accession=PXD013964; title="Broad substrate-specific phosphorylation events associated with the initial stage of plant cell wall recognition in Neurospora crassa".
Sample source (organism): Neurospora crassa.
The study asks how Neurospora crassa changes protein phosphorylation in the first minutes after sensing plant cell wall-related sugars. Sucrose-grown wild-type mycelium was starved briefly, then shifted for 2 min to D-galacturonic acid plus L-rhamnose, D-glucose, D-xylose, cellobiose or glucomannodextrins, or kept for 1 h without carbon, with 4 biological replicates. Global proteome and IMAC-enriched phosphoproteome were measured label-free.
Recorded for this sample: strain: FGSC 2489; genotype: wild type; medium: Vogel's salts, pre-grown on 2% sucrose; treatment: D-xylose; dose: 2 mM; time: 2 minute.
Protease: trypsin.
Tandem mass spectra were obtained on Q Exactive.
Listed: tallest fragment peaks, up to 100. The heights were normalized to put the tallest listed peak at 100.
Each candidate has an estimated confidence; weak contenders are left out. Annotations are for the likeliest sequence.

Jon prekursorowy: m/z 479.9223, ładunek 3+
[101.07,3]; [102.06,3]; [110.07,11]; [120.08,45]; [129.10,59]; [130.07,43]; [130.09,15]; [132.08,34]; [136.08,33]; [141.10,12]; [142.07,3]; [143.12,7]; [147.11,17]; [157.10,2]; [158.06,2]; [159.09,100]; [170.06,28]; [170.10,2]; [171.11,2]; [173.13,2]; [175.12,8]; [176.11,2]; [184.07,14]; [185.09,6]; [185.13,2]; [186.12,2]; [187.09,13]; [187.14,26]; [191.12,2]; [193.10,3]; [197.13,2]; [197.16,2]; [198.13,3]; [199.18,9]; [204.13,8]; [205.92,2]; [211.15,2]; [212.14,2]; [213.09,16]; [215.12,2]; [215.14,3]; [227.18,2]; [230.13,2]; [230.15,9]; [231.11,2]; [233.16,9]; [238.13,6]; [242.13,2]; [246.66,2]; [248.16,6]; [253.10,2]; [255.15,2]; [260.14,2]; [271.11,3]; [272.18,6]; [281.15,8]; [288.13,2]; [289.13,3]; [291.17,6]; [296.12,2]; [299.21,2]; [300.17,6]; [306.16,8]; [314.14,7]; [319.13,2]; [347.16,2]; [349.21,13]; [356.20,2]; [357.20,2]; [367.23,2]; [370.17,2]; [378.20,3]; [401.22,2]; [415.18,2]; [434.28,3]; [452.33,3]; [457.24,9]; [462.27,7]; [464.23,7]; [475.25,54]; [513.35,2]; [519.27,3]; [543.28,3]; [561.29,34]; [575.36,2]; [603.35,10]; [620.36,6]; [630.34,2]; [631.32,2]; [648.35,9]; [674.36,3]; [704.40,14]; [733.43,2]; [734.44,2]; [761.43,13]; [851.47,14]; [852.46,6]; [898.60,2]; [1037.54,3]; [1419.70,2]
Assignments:
147.11 → y1
204.13 → y2
291.17 → y3
378.20 → y4
475.25 → y5
238.13 → y5^2
603.35 → y6
704.40 → y7
851.47 → y8
1037.54 → y9
519.27 → y9^2
288.13 → b2
401.22 → b3
129.10 → y1-H2O
130.09 → y1-NH3
186.12 → y2-H2O
457.24 → y5-H2O
260.14 → a2
120.08 → imm F
159.09 → imm W
Ranking: {"WTLWFTKPSSGK": 0.99}
Modified residues: none
Theoretical neutral mass: 1436.7452 Da
Matched intensity: 42%
Backbone bonds with an ion: 10 of 11
From protein: Eukaryotic translation initiation factor 4E (NCU02076, Q7SEY8)
Species: Neurospora crassa
Neutral mass: 1436.745 Da
Stretches of unproven order: W1-T2